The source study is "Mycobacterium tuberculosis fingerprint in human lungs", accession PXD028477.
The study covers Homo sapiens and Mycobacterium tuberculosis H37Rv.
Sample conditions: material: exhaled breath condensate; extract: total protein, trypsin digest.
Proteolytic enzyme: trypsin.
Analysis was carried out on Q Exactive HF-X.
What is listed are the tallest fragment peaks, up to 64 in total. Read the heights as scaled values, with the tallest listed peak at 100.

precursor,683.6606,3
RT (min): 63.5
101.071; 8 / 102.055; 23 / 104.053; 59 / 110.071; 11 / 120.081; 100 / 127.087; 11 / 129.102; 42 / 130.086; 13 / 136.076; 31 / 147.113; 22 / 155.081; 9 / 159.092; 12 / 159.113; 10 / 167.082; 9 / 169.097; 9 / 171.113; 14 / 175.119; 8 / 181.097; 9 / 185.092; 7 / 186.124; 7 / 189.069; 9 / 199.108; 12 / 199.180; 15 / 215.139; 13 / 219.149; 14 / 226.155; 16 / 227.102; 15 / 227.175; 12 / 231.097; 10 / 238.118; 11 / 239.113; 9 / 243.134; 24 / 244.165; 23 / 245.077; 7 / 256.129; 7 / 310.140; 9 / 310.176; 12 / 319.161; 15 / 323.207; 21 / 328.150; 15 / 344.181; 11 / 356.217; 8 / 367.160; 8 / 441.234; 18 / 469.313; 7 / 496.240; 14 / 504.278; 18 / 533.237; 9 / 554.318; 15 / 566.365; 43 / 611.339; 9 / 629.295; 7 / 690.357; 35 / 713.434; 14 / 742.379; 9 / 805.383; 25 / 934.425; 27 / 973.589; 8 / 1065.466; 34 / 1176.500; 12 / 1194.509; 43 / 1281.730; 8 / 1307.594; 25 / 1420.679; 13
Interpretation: MGPTELLIEMEDWK[Carbamidomethyl]GDK 75%; or anything else 25%
Neutral mass: 2047.960 Da
Peak labels: 104.053 (immonium M); 1194.509 (y9); 129.102 (y1-18); 690.357 (y5); 1065.466 (y8); 934.425 (y7); 805.383 (y6); 1307.594 (y10); 102.055 (immonium E); 147.113 (y1); 504.278 (y4); 441.234 (internal-PTEL); 319.161 (y3); 328.150 (internal-PTE); 554.318 (internal-PTELL); 130.086 (y1-17); 1420.679 (y11); 159.092 (immonium W); 1176.500 (y9-18); 238.118 (internal-GPT-18); 344.181 (internal-TEL); 310.140 (internal-PTE-18); 189.069 (b2); 533.237 (y8^2); 742.379 (b7); 356.217 (internal-ELL); 629.295 (b6); 256.129 (internal-GPT)